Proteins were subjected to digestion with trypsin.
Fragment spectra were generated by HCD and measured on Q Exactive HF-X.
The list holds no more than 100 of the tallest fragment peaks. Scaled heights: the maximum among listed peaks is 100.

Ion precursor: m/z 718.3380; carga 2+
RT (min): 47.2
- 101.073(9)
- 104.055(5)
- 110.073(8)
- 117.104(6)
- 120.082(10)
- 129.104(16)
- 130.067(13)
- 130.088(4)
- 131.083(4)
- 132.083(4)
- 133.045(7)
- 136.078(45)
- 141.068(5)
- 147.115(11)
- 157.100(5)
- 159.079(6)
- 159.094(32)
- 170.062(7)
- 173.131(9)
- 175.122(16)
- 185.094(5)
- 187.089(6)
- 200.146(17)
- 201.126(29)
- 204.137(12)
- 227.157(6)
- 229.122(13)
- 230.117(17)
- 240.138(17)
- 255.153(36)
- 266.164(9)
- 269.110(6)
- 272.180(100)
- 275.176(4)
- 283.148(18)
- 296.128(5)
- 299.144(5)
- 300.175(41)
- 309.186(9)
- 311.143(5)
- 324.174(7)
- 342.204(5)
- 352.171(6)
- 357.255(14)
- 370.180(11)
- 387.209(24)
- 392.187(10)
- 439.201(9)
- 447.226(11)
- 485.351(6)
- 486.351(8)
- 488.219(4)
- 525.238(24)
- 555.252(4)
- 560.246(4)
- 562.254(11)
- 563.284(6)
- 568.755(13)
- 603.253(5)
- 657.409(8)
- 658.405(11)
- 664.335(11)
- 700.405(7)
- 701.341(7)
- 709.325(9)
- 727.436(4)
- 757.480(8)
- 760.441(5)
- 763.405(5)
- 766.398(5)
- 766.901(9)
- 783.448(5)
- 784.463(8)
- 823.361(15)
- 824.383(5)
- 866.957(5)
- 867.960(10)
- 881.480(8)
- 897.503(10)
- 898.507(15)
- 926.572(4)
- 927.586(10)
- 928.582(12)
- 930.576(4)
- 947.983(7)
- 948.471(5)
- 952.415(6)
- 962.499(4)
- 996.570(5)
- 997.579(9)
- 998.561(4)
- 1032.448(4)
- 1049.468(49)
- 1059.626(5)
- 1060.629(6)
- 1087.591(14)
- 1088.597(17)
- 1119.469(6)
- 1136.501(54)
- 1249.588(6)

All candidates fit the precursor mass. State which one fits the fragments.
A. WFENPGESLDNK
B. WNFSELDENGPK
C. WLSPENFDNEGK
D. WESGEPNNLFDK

C, peptide WLSPENFDNEGK. Ion matches (b and y): 2 for A, 2 for B, 13 for C and 2 for D.

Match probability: 0.99
Annotated peaks:
120.082,Imm-F
129.104,y1-H2O
130.088,y1-NH3
147.115,y1
159.094,Imm-W
204.137,y2
272.180,a2
300.175,b2
387.209,b3
447.226,y4
488.219,int. PENF
525.238,y9²⁺
560.246,y10-NH3²⁺
562.254,y5
568.755,y10²⁺
603.253,int. PENFD
709.325,y6
952.415,y8
1032.448,y9-NH3
1049.468,y9
1119.469,y10-NH3
1136.501,y10
1249.588,y11